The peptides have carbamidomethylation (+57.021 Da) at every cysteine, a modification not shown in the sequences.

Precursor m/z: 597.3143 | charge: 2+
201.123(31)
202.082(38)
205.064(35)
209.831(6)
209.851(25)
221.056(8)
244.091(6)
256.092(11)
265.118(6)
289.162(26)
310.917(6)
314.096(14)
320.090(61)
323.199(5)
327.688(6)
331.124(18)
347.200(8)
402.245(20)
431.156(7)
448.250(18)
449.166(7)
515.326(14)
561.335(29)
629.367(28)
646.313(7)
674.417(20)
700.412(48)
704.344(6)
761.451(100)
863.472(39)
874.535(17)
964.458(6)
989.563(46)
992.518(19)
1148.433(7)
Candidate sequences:
1. GM(ox)DISIITTAR: 0.99
Formula: C49H88N14O18S | Error: +1.6 ppm | Explained intensity: 50% | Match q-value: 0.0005 | Order taken from the database: G1-M2, T9-R11
Assignments:
- 201.123: internal IS
- 205.064: b2
- 256.092: b3-CH4SO
- 320.090: b3
- 347.200: y3
- 448.250: y4
- 561.335: y5
- 674.417: y6
- 761.451: y7
- 874.535: y8
- 989.563: y9

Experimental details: The study's record names Synechococcus sp. and Picosynechococcus sp. PCC 7002. Protein cleavage by trypsin. MS used: Q Exactive HF-X. Fragment peaks have been charge-reduced to 1+ wherever their charge could be determined.